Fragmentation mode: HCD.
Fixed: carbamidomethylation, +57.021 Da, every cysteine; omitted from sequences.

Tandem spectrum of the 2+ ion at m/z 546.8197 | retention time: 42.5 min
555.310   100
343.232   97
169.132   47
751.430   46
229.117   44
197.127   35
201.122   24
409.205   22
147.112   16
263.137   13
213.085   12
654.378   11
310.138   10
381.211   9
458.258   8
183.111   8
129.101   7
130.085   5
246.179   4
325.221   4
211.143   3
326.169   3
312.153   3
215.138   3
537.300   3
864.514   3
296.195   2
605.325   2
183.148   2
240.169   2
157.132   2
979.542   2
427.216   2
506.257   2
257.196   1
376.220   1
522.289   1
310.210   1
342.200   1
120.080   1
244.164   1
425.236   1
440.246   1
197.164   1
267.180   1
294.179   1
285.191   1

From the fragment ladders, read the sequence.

Precursor m/z 546.8197 at 2+ works out to 1091.625 Da neutral mass.

y series, read from the C-terminus, starting from water plus a proton (19.018):
y1 147.112: +128.094 = K
y2 246.179: +99.067 = V
y3 343.232: +97.053 = P
y4 458.258: +115.026 = D
y5 555.310: +97.052 = P
y6 654.378: +99.068 = V
y7 751.430: +97.052 = P
y8 864.514: +113.084 = L/I
y9 979.542: +115.028 = D
What is left from the last y ion to MH+: 113.09 = L/I

The b-ion series, read from the N-terminus, with a start of 1.007 (one proton):
b2 229.117: +228.110 = a gap that fits D + L/I, or E + V, or M + P (order open)
b3 342.200: +113.083 = L/I

The peptide assignment is LDIPVPDPVK, for which the calculated mass is 1091.623 Da. The mass differences alone cannot distinguish L from I.

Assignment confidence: secure, 99%
Annotated peaks: y1-H2O at 129.101; y1-NH3 at 130.085; y1 at 147.112; internal-PV-CO at 169.132; internal-IP-CO at 183.148; internal-PV at 197.127; a2 at 201.122; internal-IP at 211.143; internal-PD at 213.085; b2 at 229.117; y2 at 246.179; internal-PVP at 294.179; internal-PDP at 310.138; internal-IPV at 310.210; internal-VPD at 312.153; y3-H2O at 325.221; internal-DIP at 326.169; b3 at 342.200; y3 at 343.232; y7^2 at 376.220; internal-PVPD at 409.205; internal-DIPV at 425.236; y4-H2O at 440.246; y4 at 458.258; internal-PVPDP at 506.257; y5-H2O at 537.300; y5 at 555.310; internal-PVPDPV at 605.325; y6 at 654.378; y7 at 751.430; y8 at 864.514; y9 at 979.542